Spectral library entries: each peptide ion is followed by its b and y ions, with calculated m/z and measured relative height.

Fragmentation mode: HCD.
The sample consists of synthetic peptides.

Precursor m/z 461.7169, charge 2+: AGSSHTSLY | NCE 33
129.066 12 b2
182.081 100 y1
216.098 2 b3
295.165 6 y2
440.189 8 b5
541.237 14 b6
620.304 3 y5
628.269 29 b7
707.336 2 y6
741.353 16 b8
794.368 5 y7
851.389 6 y8

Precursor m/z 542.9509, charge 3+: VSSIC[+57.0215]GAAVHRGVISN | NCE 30
133.061 69 y1
187.108 42 b2
220.093 17 y2
333.177 9 y3
391.717 5 y7²⁺
476.770 4 y9²⁺
512.288 4 y10²⁺
540.799 29 y11²⁺
598.304 13 b12²⁺
620.814 91 y12²⁺
645.368 10 y6
647.838 6 b13²⁺
677.356 25 y13²⁺
704.380 7 b14²⁺
720.872 90 y14²⁺
747.896 6 b15²⁺
764.388 100 y15²⁺
782.427 33 y7
881.495 18 y8
952.532 23 y9
1023.569 6 y10
1080.591 17 y11
1240.621 9 y12

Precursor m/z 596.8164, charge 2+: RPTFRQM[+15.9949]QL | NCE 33
329.693 33 b5²⁺
393.722 33 b6²⁺
467.240 33 b7²⁺
502.277 17 b4
518.766 33 y8²⁺
531.269 33 b8²⁺
658.378 33 b5
939.472 17 y7
1036.524 100 y8

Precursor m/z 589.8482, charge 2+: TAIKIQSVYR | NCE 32
173.092 29 b2
175.119 21 y1
286.176 7 b3
338.182 4 y2
414.271 3 b4
437.251 4 y3
447.264 34 y7²⁺
503.806 22 y8²⁺
524.283 20 y4
527.355 9 b5
539.324 7 y9²⁺
652.341 61 y5
655.414 2 b6
765.425 100 y6
893.520 64 y7
1006.604 16 y8
1077.641 1 y9

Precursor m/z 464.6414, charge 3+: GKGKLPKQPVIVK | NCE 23
147.113 20 y1
186.124 32 b2
246.181 10 y2
278.197 8 y5²⁺
291.192 1 b6²⁺
342.226 3 y6²⁺
355.240 24 b7²⁺
359.265 3 y3
371.240 2 b4
419.269 61 b8²⁺
454.800 8 y8²⁺
467.795 3 b9²⁺
484.324 8 b5
511.342 6 y9²⁺
517.329 6 b10²⁺
555.386 41 y5
573.872 15 b11²⁺
575.390 2 y10²⁺
603.900 100 y11²⁺
623.406 23 b12²⁺
683.445 6 y6
709.472 6 b7
837.531 2 b8
908.593 3 y8

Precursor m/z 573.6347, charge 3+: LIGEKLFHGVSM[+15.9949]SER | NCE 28
175.119 3 y1
227.175 13 b2
284.197 1 b3
413.239 1 b4
459.709 4 y8²⁺
469.777 4 b8²⁺
533.243 2 y9²⁺
547.821 3 b10²⁺
589.785 4 y10²⁺
625.261 9 y5
653.832 8 y11²⁺
718.354 5 y12²⁺
724.329 3 y6
746.864 100 y13²⁺
781.351 13 y7
801.487 2 b7
803.406 12 y14²⁺
918.410 4 y8
1065.478 3 y9

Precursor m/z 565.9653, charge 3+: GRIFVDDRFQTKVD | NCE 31
134.045 2 y1
214.130 2 b2
233.113 24 y2
361.208 2 y3
447.246 9 y7²⁺
474.282 2 b4
480.257 4 b8²⁺
504.759 51 y8²⁺
553.791 2 b9²⁺
617.820 20 b10²⁺
668.344 36 b11²⁺
688.378 60 b6
732.391 100 b12²⁺
803.405 7 b7

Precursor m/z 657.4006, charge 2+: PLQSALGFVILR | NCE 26
175.119 11 y1
211.144 43 b2
288.203 10 y2
339.203 66 b3
401.287 10 y3
426.235 16 b4
497.272 24 b5
500.355 14 y4
552.332 21 y10²⁺
608.874 8 y11²⁺
610.356 23 b6
647.424 16 y5
704.445 100 y6
814.446 3 b8
817.529 73 y7
888.567 39 y8
913.514 6 b9
975.599 97 y9
1103.657 75 y10
1216.741 11 y11

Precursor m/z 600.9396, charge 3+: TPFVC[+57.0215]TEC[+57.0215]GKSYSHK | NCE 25
147.113 24 y1
199.108 23 b2
346.176 21 b3
403.711 4 y7²⁺
445.245 12 b4
483.727 11 y8²⁺
590.760 5 b10²⁺
598.772 15 y10²⁺
621.299 8 y5
678.787 100 y11²⁺
728.321 63 y12²⁺
801.856 97 y13²⁺
827.853 15 b14²⁺
850.382 19 y14²⁺

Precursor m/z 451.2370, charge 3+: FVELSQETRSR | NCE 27
247.144 7 b2
260.154 1 y4²⁺
376.187 1 b3
432.220 7 y7²⁺
488.762 17 y8²⁺
489.271 7 b4
553.283 100 y9²⁺
602.818 19 y10²⁺

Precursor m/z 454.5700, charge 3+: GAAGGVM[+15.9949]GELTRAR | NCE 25
129.066 20 b2
200.103 7 b3
257.124 2 b4
401.730 7 y7²⁺
475.248 23 y8²⁺
524.782 9 y9²⁺
553.293 28 y10²⁺
581.803 100 y11²⁺
617.322 94 y12²⁺

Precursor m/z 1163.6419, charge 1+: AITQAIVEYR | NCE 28
175.119 39 y1
185.128 3 b2
286.176 2 b3
338.182 100 y2
414.235 16 b4
467.225 3 y3
485.272 57 b5
566.293 9 y4
598.356 36 b6
679.377 7 y5
697.424 19 b7
750.414 7 y6
826.467 12 b8
878.473 4 y7
979.521 3 y8
989.530 4 b9

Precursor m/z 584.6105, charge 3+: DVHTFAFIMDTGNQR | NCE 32
175.119 12 y1
288.148 2 y5²⁺
303.178 4 y2
352.162 7 b3
409.695 3 b7²⁺
411.182 5 y7²⁺
417.220 8 y3
453.209 17 b4
474.242 44 y4
575.290 76 y5
600.278 16 b5
671.315 65 b6
690.317 100 y6
818.383 86 b7
821.357 76 y7
931.467 27 b8
934.441 7 y8

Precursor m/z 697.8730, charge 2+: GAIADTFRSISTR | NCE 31
129.066 2 b2
175.119 25 y1
242.150 22 b3
276.167 3 y2
313.187 5 b4
363.199 5 y3
428.214 2 b5
433.746 3 y7²⁺
476.283 3 y4
484.270 100 y8²⁺
541.783 8 y9²⁺
563.315 13 y5
577.302 5 y10²⁺
633.844 7 y11²⁺
669.362 3 y12²⁺
719.416 1 y6
832.431 5 b8
919.463 3 b9
967.532 1 y8
1032.547 6 b10
1082.559 1 y9
1119.579 5 b11
1220.627 10 b12